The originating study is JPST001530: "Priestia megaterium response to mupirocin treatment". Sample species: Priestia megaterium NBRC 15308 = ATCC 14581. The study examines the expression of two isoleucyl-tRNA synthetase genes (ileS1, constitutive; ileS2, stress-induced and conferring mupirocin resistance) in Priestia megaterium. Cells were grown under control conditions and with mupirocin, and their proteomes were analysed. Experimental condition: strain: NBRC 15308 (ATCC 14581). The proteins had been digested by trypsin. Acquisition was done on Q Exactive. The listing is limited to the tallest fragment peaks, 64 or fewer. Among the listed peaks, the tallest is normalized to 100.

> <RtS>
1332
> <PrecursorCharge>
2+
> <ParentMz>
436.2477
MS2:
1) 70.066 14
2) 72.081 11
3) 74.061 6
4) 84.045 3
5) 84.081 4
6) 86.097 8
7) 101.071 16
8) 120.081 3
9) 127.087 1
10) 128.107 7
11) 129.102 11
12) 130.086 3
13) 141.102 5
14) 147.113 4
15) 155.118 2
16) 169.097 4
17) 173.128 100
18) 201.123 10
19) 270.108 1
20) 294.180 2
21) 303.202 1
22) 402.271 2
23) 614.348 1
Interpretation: TVGPDVGVK
Estimated confidence: 0.99
Calculated monoisotopic mass: 870.4811 Da | Matched intensity: 77% | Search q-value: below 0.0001 | Source protein: Deoxyribose-phosphate aldolase (deoC, A0A0B6A9R5) | Species: Priestia megaterium
Peaks accounted for: 173.13 a2, 70.07 immonium P, 129.10 y1-H2O, 72.08 immonium V, 201.12 b2, 74.06 a1, 147.11 y1, 84.08 immonium K-NH3, 130.09 y1-NH3, 402.27 y4, 303.20 y3, 614.35 y6, 270.11 internal GPD